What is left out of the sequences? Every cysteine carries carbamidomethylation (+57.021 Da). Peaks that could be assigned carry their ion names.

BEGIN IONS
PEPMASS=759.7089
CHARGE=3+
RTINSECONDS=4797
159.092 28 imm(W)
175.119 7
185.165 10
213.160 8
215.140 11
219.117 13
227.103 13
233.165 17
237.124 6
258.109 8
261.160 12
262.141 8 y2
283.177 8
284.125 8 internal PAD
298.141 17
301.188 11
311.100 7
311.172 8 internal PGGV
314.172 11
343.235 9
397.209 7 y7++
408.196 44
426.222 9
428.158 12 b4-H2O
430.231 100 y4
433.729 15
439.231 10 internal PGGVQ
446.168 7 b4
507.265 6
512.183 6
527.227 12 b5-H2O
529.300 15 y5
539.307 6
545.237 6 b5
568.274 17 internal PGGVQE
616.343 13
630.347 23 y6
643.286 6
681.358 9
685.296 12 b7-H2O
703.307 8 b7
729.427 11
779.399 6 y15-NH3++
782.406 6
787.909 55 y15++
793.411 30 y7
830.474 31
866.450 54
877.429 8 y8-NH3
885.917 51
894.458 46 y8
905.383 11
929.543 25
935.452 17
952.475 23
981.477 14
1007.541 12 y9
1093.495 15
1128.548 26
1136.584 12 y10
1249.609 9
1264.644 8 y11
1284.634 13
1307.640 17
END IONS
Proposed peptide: GDWSVGTPGGVQEITYTVPADK (secure)
Molecular formula: C101H153N25O35; Theoretical neutral mass: 2276.0961 Da; Bond coverage: 12 of 21; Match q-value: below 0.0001; Observed mass: 2276.105 Da
Likely also present: VLNGPEGEGVPEAVVTLNNQIK (3+, m/z 759.74): 213.160 = b2 | 616.343 = y5 | 729.427 = y6 | 830.474 = y7 | 929.543 = y8 | 952.475 = b10 | 1249.609 = b13

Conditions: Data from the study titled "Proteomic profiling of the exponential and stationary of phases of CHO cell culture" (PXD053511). Sample origin: Cricetulus griseus. Protease: trypsin. Measured on Orbitrap Eclipse (HCD).